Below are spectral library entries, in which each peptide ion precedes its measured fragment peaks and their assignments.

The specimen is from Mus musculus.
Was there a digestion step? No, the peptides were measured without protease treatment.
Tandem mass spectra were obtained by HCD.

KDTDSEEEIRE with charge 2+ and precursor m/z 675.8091
• 129.103 | 100
• 1222.511 | 53 <y10>
• 1107.483 | 37 <y9>
• 891.407 | 29 <y7>
• 667.293 | 28 <precursor-NH3(2+)>
• 216.064 | 26
• 666.801 | 25 <precursor-H2O(2+)>
• 417.247 | 22 <y3>
• 1006.435 | 19 <y8>
• 244.130 | 19 <b2>
• 159.066 | 19
• 460.205 | 16 <b4>
• 227.103 | 14 <b2-NH3>
• 198.053 | 14
• 199.097 | 14
• 215.140 | 14
• 148.061 | 13 <y1>
• 226.119 | 13 <b2-H2O>
• 197.081 | 12
• 102.056 | 11 <immonium E>
• 300.085 | 10
• 611.286 | 10
• 934.365 | 9 <b8>
• 602.279 | 9 <b10(2+)>
• 546.290 | 9 <y4>
• 142.027 | 9
• 130.050 | 8 <y1-H2O>
• 621.252 | 8
• 109.065 | 7
• 116.071 | 7
• 639.262 | 7
• 804.375 | 7 <y6>
• 110.072 | 7
• 542.262 | 7
• 136.076 | 7
• 304.162 | 7 <y2>
• 209.093 | 7
• 657.272 | 6
• 217.082 | 6 <DT internal>
• 215.092 | 6
• 101.108 | 6 <a1>
• 548.288 | 6
• 244.094 | 6
• 166.054 | 6
• 115.076 | 6
• 322.106 | 6
• 259.093 | 5 <EE internal>
• 622.267 | 5
• 145.061 | 5
• 658.289 | 5
• 147.077 | 5
• 462.221 | 5
• 199.108 | 5
• 355.199 | 5
• 184.074 | 5
• 341.110 | 5
• 101.072 | 5
• 274.647 | 5
• 185.165 | 5
• 240.135 | 5
• 173.093 | 5
• 138.055 | 4
• 287.136 | 4 <y2-NH3>
• 426.200 | 4
Estimated probability: 0.99